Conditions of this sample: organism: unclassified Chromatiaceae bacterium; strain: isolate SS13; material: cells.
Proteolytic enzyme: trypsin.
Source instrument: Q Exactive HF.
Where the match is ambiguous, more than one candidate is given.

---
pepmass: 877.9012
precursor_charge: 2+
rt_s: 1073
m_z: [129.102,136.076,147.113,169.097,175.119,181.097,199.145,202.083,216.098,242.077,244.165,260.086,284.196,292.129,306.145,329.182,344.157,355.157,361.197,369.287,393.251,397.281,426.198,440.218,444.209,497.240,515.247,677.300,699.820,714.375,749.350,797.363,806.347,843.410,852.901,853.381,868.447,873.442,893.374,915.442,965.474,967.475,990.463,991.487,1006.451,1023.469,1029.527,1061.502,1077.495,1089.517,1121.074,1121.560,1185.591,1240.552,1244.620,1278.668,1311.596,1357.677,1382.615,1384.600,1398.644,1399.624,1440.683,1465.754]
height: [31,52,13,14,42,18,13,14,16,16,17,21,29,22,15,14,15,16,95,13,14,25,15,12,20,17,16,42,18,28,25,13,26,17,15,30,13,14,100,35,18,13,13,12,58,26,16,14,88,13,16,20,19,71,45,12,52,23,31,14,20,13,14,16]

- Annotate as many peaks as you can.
  175.12 is y1+ +R | 361.20 is y2+ +W | 677.30 is y6+ | 806.35 is y7+ +E | 893.37 is y8+ +S | 1006.45 is y9+ +I | 1077.50 is y10+ +A | 1240.55 is y11+ +Y | 1311.60 is y12+ +A | 1382.62 is y13+ +A | 260.09 is b3+ +DGS | 444.21 is b5+ +LA | 515.25 is b6+ +A | 749.35 is b8+ +YA | 242.08 is b3-H2O+ | 355.16 is b4-H2O+ | 426.20 is b5-H2O+ | 497.24 is b6-H2O+ | 202.08 is int. GGS | 306.15 is int. AAY | 329.18 is int. GSLA | 136.08 is imm Y

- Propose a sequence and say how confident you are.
  DGSLAAYAISEGGSDWR
Probability: 95%

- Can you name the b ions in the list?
  b3, b5, b6 and b8.